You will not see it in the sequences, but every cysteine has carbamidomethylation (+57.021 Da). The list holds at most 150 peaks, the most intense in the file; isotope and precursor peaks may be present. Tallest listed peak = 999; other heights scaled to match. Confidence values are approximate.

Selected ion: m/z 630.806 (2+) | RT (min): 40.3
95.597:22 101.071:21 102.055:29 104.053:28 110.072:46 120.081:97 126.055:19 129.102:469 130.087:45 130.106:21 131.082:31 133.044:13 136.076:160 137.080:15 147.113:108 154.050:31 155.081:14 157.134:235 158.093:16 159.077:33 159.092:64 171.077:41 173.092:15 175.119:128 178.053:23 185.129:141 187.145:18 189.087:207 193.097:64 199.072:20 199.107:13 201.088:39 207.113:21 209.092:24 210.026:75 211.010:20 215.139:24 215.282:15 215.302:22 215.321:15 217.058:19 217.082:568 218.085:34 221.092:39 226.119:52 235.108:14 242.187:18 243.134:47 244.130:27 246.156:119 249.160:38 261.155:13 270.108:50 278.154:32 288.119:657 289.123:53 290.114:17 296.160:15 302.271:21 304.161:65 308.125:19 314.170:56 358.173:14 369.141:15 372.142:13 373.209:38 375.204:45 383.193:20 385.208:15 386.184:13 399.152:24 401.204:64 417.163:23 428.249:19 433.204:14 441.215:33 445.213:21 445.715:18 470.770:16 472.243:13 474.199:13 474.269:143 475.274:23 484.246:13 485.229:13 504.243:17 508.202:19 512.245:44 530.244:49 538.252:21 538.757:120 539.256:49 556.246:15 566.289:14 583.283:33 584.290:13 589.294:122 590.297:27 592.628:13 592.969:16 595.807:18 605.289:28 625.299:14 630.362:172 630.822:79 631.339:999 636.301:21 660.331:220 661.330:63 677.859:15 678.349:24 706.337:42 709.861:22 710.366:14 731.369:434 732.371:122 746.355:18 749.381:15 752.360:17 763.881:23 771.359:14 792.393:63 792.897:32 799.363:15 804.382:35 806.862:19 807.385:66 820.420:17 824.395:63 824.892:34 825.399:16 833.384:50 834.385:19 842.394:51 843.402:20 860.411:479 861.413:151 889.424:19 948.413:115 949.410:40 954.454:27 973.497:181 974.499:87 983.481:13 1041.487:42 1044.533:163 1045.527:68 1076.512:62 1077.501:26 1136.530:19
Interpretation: SEALEAADVEAR
How sure: high, 99%
PTMs: none; Chemical formula: C51H85N15O22; Calculated monoisotopic mass: 1259.5994 Da; Share of listed intensity explained: 50%; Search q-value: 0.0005; Measured neutral mass: 1259.597 Da; Order not fixed by the main ion series: S1-E2, V9-E10
Peaks accounted for: [(175.119, "y1"), (246.156, "y2"), (474.269, "y4"), (589.294, "y5"), (660.331, "y6"), (731.369, "y7"), (860.411, "y8"), (973.497, "y9"), (1044.533, "y10"), (217.082, "b2"), (288.119, "b3"), (401.204, "b4"), (530.244, "b5"), (158.093, "y1-NH3"), (358.173, "y3-NH3"), (842.394, "y8-H2O"), (199.072, "b2-H2O"), (270.108, "b3-H2O"), (383.193, "b4-H2O"), (189.087, "a2"), (373.209, "a4"), (157.134, "int AL-CO"), (173.092, "int EA-CO"), (185.129, "int AL"), (201.088, "int EA"), (215.139, "int LE-CO"), (243.134, "int LE"), (296.160, "int EAL-H2O"), (314.170, "int EAL"), (385.208, "int ALEA"), (102.055, "imm. E"), (218.085, "b2 13C"), (289.123, "b3 13C"), (475.274, "y4 13C"), (590.297, "y5 13C"), (661.330, "y6 13C"), (732.371, "y7 13C"), (843.402, "y8-H2O 13C"), (861.413, "y8 13C"), (974.499, "y9 13C"), (1045.527, "y10 13C")]

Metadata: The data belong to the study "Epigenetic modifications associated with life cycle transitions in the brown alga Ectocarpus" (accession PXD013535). The sample comes from Ectocarpus siliculosus. Sample conditions: strain: Ec32; material: histones from isolated nuclei; extract: acid-extracted histones, SDS-PAGE gel band, protease digest. The protease used was trypsin. The spectra come from Q Exactive HF-X, and fragmentation was by HCD.